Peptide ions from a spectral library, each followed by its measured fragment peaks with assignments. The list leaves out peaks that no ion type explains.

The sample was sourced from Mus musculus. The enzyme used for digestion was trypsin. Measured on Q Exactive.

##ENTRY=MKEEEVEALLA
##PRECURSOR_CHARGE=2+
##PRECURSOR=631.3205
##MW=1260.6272
201.087;142[internal EA] 203.139;484[y2] 229.118;98[internal EV] 300.155;103[internal VEA] 647.273;147[b5] 746.336;125[b6] 875.378;175[b7] 946.417;999[b8]
1059.500;608[b9]
Confidence: near certain, 99%